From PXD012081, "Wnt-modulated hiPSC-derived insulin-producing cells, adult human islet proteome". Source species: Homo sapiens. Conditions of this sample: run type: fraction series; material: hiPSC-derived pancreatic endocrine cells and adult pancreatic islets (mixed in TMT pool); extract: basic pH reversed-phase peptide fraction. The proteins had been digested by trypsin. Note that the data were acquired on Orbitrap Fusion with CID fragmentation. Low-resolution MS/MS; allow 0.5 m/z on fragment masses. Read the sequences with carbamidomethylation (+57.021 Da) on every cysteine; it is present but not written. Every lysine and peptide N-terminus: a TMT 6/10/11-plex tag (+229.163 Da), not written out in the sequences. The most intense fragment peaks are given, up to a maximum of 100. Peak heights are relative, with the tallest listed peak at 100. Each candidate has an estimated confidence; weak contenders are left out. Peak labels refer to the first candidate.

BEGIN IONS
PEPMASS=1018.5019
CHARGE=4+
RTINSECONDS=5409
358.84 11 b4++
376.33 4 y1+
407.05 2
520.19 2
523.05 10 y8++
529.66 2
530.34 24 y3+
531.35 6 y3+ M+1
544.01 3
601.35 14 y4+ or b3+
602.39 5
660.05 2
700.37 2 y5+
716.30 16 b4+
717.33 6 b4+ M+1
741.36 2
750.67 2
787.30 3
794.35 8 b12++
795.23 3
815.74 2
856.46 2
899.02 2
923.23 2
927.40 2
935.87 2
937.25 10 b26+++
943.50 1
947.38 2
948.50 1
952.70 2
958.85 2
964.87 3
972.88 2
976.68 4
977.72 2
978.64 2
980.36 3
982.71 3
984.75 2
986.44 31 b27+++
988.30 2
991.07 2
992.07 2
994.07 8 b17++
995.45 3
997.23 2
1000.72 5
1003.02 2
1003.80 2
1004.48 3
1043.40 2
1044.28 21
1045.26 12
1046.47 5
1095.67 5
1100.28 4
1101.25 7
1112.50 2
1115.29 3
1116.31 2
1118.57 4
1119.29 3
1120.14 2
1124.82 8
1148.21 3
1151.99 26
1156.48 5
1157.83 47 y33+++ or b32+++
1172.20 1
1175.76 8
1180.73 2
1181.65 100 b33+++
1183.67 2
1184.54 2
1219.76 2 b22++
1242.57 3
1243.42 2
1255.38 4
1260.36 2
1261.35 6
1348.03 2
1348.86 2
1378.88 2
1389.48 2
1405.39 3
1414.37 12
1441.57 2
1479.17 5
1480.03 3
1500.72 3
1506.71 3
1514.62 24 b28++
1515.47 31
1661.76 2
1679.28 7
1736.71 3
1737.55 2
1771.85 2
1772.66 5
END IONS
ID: SRQDPGTDRTEDSGLAAGPPEAAGENFAPCSVAPGK - 0.99
PTMs: only the fixed ones
Monoisotopic mass: 4069.9805 Da
Precursor mass error: -0.5 ppm
Matched intensity: 50%
Bond coverage: 10 of 35
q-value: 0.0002
Taxon: Homo sapiens
Residues the ladder does not order: S1-D4, P5-D12, S13-A17, G18-A22, A23-N26, P29-S31, V32-A33, P34-G35